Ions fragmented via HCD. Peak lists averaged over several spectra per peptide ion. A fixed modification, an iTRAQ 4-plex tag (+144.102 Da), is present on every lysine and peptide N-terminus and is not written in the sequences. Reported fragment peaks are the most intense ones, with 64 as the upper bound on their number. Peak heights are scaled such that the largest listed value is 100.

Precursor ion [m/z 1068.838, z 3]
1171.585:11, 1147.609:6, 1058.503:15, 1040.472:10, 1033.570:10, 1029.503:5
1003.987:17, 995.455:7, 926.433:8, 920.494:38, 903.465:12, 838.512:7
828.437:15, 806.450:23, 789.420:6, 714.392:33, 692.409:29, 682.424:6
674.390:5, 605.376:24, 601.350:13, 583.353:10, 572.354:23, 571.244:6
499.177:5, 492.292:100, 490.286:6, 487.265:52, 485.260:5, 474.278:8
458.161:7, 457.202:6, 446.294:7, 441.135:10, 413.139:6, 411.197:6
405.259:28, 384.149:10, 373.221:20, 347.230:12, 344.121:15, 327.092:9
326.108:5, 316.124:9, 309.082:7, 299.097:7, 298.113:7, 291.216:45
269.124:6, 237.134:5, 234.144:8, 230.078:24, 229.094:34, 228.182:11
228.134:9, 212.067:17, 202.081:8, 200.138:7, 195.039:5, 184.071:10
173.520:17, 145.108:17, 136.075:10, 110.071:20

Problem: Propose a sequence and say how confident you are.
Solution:
#1 LDNINNDNINNNDSNNDNINNSISNK - very high, 99%

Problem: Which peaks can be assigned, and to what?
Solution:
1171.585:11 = none, 1147.609:6 = none, 1058.503:15 = none, 1040.472:10 = b8-17, 1033.570:10 = y8, 1029.503:5 = none
1003.987:17 = none, 995.455:7 = none, 926.433:8 = b7-17, 920.494:38 = y7, 903.465:12 = y7-17, 838.512:7 = none
828.437:15 = b6, 806.450:23 = y6, 789.420:6 = y6-17, 714.392:33 = b5, 692.409:29 = y5, 682.424:6 = none
674.390:5 = none, 605.376:24 = y4, 601.350:13 = none, 583.353:10 = none, 572.354:23 = none, 571.244:6 = none
499.177:5 = none, 492.292:100 = y3, 490.286:6 = none, 487.265:52 = b3, 485.260:5 = none, 474.278:8 = y3-18
458.161:7 = internal-NNDN, 457.202:6 = internal-DNIN, 446.294:7 = none, 441.135:10 = none, 413.139:6 = none, 411.197:6 = none
405.259:28 = y2, 384.149:10 = none, 373.221:20 = b2, 347.230:12 = none, 344.121:15 = internal-NND, 327.092:9 = none
326.108:5 = none, 316.124:9 = internal-SNN, 309.082:7 = none, 299.097:7 = none, 298.113:7 = internal-SNN-18, 291.216:45 = y1
269.124:6 = none, 237.134:5 = none, 234.144:8 = none, 230.078:24 = internal-DN, 229.094:34 = internal-NN, 228.182:11 = none
228.134:9 = internal-NI, 212.067:17 = none, 202.081:8 = internal-SN, 200.138:7 = internal-NI-28, 195.039:5 = none, 184.071:10 = internal-SN-18
173.520:17 = none, 145.108:17 = whole tag, 136.075:10 = none, 110.071:20 = none